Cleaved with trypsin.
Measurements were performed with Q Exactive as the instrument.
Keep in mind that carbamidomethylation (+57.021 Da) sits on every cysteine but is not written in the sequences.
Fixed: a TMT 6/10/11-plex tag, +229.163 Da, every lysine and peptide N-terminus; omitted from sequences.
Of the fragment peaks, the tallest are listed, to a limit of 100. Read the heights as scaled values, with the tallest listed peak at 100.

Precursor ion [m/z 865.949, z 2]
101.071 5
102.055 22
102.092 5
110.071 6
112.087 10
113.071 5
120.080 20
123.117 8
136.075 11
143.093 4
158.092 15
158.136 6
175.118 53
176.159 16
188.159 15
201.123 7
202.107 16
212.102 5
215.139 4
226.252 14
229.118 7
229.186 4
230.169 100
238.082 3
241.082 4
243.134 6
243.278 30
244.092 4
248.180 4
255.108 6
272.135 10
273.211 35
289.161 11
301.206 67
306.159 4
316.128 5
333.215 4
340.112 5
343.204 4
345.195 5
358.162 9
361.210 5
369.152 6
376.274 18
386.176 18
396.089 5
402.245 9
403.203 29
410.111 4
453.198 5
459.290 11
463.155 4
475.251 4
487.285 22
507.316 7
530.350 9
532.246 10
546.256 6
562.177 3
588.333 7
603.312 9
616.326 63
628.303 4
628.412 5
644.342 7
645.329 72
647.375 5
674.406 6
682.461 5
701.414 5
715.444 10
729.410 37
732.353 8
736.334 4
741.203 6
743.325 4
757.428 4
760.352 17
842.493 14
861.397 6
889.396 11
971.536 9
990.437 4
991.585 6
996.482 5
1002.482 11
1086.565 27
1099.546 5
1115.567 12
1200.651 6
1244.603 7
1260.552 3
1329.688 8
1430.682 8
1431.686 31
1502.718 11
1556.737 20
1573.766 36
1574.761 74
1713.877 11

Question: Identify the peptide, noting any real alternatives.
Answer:
1) AWEIIEDIENNR | 99%

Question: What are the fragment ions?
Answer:
102.055  imm. E
112.087  imm. R-NH3
158.092  y1-NH3
175.118  y1
201.123  int(DI-CO)
215.139  int(EI-CO)
229.118  int(DI)
230.169  cleaved tag
243.134  int(EI)
244.092  int(EN)
272.135  y2-NH3
273.211  a1
289.161  y2
301.206  b1
316.128  int(WE)
358.162  int(IED)
386.176  y3-NH3
403.203  y3
459.290  a2
487.285  b2
532.246  y4
588.333  a3
616.326  b3
628.303  y5-NH3
645.329  y5
701.414  a4
729.410  b4
743.325  y6-NH3
760.352  y6
842.493  b5
889.396  y7
971.536  b6
1002.482  y8
1086.565  b7
1115.567  y9
1244.603  y10
1430.682  y11

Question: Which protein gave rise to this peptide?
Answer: WD repeat-containing protein 93 (NEMVEDRAFT_v1g240393, A7RSH1), residues 55 to 66.

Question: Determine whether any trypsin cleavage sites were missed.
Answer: The peptide contains none.